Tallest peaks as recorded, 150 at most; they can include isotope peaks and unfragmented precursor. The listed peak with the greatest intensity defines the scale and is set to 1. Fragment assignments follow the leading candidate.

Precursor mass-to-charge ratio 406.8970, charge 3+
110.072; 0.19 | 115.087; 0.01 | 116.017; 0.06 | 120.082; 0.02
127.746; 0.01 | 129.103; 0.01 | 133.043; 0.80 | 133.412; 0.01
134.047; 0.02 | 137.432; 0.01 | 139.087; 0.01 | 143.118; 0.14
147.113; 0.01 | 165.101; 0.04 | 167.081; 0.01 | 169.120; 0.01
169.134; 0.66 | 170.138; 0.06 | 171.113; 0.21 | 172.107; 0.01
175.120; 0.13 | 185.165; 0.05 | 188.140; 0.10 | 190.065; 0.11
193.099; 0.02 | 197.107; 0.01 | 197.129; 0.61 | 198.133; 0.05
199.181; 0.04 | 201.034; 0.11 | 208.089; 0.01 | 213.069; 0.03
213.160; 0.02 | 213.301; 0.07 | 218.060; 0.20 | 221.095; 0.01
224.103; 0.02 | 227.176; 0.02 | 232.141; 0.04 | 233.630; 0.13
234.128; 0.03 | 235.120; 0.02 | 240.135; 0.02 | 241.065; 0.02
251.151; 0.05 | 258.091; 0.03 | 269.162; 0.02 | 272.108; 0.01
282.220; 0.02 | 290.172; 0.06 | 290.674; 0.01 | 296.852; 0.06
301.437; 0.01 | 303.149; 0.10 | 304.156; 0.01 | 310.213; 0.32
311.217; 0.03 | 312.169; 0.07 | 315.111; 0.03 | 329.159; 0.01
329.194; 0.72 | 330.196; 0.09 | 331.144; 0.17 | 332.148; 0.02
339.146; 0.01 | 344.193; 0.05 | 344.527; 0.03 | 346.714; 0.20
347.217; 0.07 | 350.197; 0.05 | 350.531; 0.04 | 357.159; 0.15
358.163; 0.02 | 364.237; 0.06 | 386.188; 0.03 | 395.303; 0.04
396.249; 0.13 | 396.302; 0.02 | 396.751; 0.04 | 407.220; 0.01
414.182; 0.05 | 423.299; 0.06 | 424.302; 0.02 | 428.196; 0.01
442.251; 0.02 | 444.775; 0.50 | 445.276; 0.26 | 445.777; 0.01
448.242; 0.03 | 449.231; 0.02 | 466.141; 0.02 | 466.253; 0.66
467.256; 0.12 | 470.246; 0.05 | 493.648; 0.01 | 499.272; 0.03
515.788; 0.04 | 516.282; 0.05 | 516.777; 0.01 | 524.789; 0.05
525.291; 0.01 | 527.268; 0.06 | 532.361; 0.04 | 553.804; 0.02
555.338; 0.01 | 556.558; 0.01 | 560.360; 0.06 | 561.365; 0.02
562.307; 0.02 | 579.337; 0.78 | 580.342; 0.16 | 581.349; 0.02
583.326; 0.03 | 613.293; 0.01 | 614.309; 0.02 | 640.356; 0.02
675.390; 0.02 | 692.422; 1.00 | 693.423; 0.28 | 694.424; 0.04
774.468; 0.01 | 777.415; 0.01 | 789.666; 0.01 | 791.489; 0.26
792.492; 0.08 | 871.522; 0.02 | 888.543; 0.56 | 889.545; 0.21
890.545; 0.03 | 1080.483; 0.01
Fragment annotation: 692.422 y6, 133.043 imm. C(cam), 579.337 y5, 329.194 y3, 169.134 internal-PV-CO, 466.253 y4, 197.129 internal-PV, 888.543 y8, 444.775 y8++, 310.213 internal-PVI, 693.423 y6 isotope, 791.489 y7, 445.276 y8++ isotope, 889.545 y8 isotope, 171.113 b2, 346.714 y6++, 218.060 internal-GC(cam), 110.072 imm. H, 331.144 b3, 580.342 y5 isotope, 357.159 internal-C(cam)PV, 143.118 a2, 175.120 y1, 396.249 y7++, 233.630 y4++, 467.256 y4 isotope, 190.065 internal-GC(cam)-CO, 303.149 a3, 330.196 y3 isotope, 792.492 y7 isotope, 312.169 y3-NH3, 347.217 y6++ isotope, 296.852 y8+++, 423.299 internal-PVII, 560.360 internal-PVIIH, 290.172 y5++, 364.237 internal-IIH, 527.268 b5, 170.138 internal-PV-CO isotope, 185.165 internal-VI-CO, 470.246 internal-C(cam)PVI, 524.789 y9++, 198.133 internal-PV isotope, 516.282 y9-NH3++, 350.197 y9+++, 414.182 internal-GC(cam)PV, 251.151 internal-IH, 232.141 y2, 694.424 y6 2nd isotope, 350.531 y9+++ isotope, 199.181 internal-II-CO, 396.751 y7++ isotope, 165.101 y3++, 311.217 internal-PVI isotope, 315.111 internal-GC(cam)P, 258.091 internal-C(cam)P, 448.242 y4-H2O, 499.272 a5, 890.545 y8 2nd isotope, 358.163 internal-C(cam)PV isotope, 332.148 b3 isotope, 424.302 internal-PVII isotope, 640.356 b6, 449.231 y4-NH3, 213.160 internal-VI, 871.522 y8-NH3, 675.390 y6-NH3, 134.047 imm. C(cam) isotope, 235.120 internal-HP, 227.176 internal-II, 562.307 y5-NH3, 581.349 y5 2nd isotope, 561.365 internal-PVIIH isotope, 525.291 y9++ isotope, 774.468 y7-NH3, 290.674 y5++ isotope, 428.196 b4, 445.777 y8++ 2nd isotope
Sequence: LGC(cam)PVIIHPGR (prob. 99%)
Chemical formula: C54H91N17O13S | Calculated monoisotopic mass: 1217.6703 Da | Matched intensity: 91% | From protein: N-acetyltaurine hydrolase (pter, Q0P3Z2) | Position in protein: 194-204 | Taxon: Danio rerio | Neutral mass: 1217.669 Da | Stretches of unproven order: L1-G2

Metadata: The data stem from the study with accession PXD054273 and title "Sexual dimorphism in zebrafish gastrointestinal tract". In terms of species, the sample is from Danio rerio. Label-free proteomics of the zebrafish gastrointestinal tract to identify proteins underlying sexual dimorphism in digestion, absorption and drug metabolism. Conditions of this sample: material: gastrointestinal tract. The enzyme used for digestion was trypsin. Fragmentation by HCD; spectra measured on Q Exactive HF.